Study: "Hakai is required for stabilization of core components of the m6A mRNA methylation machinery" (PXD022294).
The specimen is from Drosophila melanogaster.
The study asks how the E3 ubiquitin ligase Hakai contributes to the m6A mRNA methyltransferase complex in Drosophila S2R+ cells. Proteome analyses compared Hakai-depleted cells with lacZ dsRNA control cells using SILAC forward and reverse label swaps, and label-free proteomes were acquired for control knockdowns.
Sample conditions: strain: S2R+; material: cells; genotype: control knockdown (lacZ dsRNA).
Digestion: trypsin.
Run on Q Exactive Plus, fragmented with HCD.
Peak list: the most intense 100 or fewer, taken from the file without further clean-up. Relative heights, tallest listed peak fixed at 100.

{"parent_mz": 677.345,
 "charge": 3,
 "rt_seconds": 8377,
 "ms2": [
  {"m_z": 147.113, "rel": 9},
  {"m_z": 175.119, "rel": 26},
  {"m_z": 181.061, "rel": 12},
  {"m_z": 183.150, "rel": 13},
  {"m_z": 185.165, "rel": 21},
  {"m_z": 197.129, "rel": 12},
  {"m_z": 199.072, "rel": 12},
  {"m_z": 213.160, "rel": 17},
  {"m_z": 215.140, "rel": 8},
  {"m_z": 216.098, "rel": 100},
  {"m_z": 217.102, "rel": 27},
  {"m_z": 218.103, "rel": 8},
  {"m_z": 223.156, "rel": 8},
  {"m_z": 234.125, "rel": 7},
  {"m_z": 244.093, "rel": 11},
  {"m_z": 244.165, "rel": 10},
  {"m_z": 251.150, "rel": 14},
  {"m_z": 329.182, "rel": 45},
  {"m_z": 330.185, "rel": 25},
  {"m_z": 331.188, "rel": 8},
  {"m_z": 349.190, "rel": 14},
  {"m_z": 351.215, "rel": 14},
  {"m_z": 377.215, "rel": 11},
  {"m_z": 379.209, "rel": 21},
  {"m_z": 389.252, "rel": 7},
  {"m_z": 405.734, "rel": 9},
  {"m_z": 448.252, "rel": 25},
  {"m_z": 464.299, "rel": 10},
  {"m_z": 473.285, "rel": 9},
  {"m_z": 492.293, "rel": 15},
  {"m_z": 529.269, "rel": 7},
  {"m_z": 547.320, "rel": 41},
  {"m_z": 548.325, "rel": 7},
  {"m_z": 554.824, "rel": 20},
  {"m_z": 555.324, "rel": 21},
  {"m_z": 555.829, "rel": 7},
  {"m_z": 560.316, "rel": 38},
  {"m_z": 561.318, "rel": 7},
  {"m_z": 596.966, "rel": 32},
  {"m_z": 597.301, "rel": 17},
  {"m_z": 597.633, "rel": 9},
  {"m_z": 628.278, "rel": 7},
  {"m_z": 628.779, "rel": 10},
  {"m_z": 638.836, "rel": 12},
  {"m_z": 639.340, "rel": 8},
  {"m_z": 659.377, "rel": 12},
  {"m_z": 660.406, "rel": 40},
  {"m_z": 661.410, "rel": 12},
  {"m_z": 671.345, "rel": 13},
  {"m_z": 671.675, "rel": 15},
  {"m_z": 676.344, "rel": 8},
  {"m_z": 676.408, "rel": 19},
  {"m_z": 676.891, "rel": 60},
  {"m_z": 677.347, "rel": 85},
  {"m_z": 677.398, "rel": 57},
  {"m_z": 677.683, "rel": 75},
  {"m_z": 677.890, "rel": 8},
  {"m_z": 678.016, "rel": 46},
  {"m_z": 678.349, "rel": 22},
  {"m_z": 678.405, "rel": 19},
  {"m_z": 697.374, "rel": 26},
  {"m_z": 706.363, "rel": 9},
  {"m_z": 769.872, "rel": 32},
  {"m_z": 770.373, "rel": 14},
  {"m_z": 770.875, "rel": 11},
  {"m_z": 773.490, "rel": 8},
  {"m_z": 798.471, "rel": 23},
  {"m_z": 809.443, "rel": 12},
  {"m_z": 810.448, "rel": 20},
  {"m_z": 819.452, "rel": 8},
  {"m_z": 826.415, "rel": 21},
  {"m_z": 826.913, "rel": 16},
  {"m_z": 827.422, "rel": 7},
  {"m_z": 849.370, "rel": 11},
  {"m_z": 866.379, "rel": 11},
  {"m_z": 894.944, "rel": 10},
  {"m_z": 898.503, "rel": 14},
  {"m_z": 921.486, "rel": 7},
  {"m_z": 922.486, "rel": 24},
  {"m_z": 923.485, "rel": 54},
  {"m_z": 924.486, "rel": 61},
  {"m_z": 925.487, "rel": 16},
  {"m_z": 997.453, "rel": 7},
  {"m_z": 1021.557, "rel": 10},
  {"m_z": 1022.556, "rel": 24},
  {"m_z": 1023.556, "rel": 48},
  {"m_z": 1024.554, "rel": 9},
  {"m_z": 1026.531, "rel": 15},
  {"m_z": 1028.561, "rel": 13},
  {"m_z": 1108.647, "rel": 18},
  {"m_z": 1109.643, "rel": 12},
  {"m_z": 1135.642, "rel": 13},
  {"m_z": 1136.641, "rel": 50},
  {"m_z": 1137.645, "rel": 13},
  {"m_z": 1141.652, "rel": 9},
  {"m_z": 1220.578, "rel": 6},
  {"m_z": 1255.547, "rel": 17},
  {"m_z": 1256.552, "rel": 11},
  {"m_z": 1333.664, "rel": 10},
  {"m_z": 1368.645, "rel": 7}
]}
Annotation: {"175.119": "y1", "473.285": "y4", "560.316": "y5", "697.374": "y6", "349.190": "y6^2+", "405.734": "y7^2+", "1026.531": "y9", "769.872": "y13^2+", "826.415": "y14^2+", "894.944": "y15^2+", "596.966": "y15^3+", "379.209": "b4", "492.293": "b5", "1220.578": "b11", "1333.664": "b12", "921.486": "y8-H2O", "351.215": "a4", "464.299": "a5", "671.345": "parent-H2O^3+", "677.347": "parent^3+", "561.318": "y5 13C", "597.301": "y15^3+ 13C", "597.633": "y15^3+ 13C2", "671.675": "parent-H2O^3+ 13C", "677.683": "parent^3+ 13C", "678.016": "parent^3+ 13C2", "678.349": "parent^3+ 13C3", "770.373": "y13^2+ 13C", "770.875": "y13^2+ 13C2", "826.913": "y14^2+ 13C", "827.422": "y14^2+ 13C2"}
Interpretation: GALHLGQC(+125.05)VSELHSVAQR - very high, 99%
Modifications: N-ethylmaleimide on C8
Molecular formula: C86H140N28O27S
Bonds covered: 9 of 17
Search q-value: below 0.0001
Precursor neutral mass: 2029.013 Da
Order not shown by the fragments: G1-L3, G6-V9, S10-E11, V15-Q17